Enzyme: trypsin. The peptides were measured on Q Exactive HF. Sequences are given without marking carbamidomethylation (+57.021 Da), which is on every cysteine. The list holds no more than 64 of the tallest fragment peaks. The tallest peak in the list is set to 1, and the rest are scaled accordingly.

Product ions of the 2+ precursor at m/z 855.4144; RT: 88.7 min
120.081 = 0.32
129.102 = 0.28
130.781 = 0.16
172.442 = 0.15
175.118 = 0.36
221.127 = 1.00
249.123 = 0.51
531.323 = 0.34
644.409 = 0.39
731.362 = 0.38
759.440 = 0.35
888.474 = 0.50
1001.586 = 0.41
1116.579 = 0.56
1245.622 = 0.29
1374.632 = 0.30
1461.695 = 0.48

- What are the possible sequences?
  - TFSEEDLEDIKIDR (secure, 99%)

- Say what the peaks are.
  120.081 → imm F
175.118 → y1
221.127 → a2
249.123 → b2
531.323 → y4
644.409 → y5
731.362 → y12²⁺
759.440 → y6
888.474 → y7
1116.579 → y9
1245.622 → y10
1461.695 → y12

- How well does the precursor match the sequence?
  theoretical_mz=855.4151; error=-0.8 ppm.

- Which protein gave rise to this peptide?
  DinB-like domain-containing protein (BATR1942_00360, A0ABN3Z8P8), residues 100 to 113.

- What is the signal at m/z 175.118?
  Ion y1 is the peak at m/z 175.118: the last residue (R), charge 1+.